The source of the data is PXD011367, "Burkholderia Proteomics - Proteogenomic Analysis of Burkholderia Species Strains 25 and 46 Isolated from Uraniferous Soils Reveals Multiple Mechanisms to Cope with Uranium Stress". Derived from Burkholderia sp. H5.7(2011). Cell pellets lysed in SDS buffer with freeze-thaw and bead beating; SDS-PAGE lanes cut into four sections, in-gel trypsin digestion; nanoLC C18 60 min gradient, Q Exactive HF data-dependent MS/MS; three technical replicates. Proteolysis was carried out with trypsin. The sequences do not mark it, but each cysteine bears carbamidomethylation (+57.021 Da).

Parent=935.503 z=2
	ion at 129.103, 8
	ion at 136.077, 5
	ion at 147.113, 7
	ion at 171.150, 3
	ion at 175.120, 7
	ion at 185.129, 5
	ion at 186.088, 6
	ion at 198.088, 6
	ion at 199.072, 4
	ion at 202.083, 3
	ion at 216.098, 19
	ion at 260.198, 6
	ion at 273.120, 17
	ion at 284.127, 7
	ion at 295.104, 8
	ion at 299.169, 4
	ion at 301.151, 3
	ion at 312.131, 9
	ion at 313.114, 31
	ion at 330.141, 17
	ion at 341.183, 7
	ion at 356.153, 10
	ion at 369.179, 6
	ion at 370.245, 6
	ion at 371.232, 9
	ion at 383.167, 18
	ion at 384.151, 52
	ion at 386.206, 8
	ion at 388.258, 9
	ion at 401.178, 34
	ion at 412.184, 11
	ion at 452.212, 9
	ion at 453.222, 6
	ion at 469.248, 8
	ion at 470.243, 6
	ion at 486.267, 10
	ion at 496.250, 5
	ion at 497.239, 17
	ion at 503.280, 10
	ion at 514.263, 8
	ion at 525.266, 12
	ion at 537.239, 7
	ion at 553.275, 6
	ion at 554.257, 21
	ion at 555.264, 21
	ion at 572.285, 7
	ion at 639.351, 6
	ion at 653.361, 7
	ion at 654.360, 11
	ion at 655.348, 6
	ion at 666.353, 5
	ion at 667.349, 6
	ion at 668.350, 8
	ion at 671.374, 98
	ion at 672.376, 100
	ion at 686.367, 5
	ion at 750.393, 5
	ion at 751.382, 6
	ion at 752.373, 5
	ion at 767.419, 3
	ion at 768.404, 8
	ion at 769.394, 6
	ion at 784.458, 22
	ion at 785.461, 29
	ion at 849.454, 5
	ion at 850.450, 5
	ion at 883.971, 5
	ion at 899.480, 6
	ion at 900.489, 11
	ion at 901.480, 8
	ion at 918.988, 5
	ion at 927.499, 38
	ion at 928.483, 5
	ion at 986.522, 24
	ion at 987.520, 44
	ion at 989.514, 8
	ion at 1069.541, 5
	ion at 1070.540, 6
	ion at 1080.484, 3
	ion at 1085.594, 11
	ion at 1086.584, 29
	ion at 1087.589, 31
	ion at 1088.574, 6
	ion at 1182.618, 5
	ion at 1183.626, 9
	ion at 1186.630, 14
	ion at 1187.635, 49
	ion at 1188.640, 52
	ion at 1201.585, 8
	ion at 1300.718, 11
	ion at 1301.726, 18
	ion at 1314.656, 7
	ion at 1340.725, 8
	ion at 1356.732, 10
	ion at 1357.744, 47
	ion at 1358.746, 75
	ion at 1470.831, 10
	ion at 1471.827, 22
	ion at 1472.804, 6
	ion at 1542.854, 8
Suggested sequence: QSNALGLTVSDIPADQLK (very strong)
Modifications: none | Chemical formula: C80H136N22O29 | Explained intensity: 40% | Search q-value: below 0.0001
What each peak is: {"y1": 147.113, "y2": 260.198, "y3": 388.258, "y4": 503.280, "y6": 671.374, "y7": 784.458, "y8": 899.480, "y9": 986.522, "y10": 1085.594, "y11": 1186.630, "y13": 1356.732, "b2": 216.098, "b3": 330.141, "b4": 401.178, "b5": 514.263, "y1-H2O": 129.103, "y3-H2O": 370.245, "y3-NH3": 371.232, "y6-H2O": 653.361, "b2-H2O": 198.088, "b2-NH3": 199.072, "b3-H2O": 312.131, "b3-NH3": 313.114, "b4-H2O": 383.167, "b4-NH3": 384.151, "b5-H2O": 496.250, "b5-NH3": 497.239, "b6-H2O": 553.275, "b6-NH3": 554.257, "b7-H2O": 666.353, "b7-NH3": 667.349, "b12-NH3": 1182.618, "a5": 486.267, "int SNA": 273.120, "int PAD": 284.127, "int NAL": 299.169, "int SNAL": 386.206, "int PADQ": 412.184, "int PADQL": 525.266}